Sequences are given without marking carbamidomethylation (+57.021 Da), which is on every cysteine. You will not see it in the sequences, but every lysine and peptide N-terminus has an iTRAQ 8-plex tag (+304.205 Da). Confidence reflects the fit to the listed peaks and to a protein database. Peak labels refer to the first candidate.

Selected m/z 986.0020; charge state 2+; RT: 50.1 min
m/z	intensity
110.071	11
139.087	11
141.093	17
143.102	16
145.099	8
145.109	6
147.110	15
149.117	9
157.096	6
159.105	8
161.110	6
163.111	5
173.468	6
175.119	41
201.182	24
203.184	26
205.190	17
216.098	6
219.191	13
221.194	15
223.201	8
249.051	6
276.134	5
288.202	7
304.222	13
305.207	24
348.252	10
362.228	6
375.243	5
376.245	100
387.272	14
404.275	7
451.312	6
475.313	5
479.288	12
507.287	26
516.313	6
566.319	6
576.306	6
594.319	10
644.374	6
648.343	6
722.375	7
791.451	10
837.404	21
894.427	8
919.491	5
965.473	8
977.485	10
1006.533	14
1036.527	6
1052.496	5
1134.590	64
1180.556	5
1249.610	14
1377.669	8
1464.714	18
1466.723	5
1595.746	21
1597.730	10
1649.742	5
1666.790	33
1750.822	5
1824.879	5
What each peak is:
- 175.119: y1
- 288.202: y2
- 387.272: y3
- 516.313: y4
- 644.374: y5
- 791.451: y6
- 919.491: y7
- 1006.533: y8
- 1134.590: y10
- 1249.610: y11
- 1377.669: y12
- 1464.714: y13
- 1595.746: y14
- 376.245: b1
- 507.287: b2
- 594.319: b3
- 722.375: b4
- 837.404: b5
- 894.427: b6
- 965.473: b7
- 1052.496: b8
- 1180.556: b9
- 576.306: b3-H2O
- 1666.790: b13-NH3
- 348.252: a1
- 479.288: a2
- 566.319: a3
- 977.485: p-NH3++
- 216.098: internal SQ
- 276.134: internal QF
Peptide matches:
1. AMSQDGASQFQEVIR (99%)
Modifications: only the fixed ones
Mass error: +3.1 ppm
Cleavages seen: 14 of 14
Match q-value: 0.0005
Precursor neutral mass: 1969.989 Da
Stretches of unproven order: none

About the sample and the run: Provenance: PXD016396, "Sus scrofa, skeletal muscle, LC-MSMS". The material is from Sus scrofa domesticus. Recorded for this sample: run type: fraction series; strain: Duroc x Landrace x Large White crossbred; material: longissimus dorsi skeletal muscle; multiplexed diets: control (1.31% lysine), lysine deficiency (0.83% lysine), lysine rescue, pooled reference; fraction: 14. Cleaved with trypsin. Instrument = Orbitrap Fusion; fragmentation = HCD.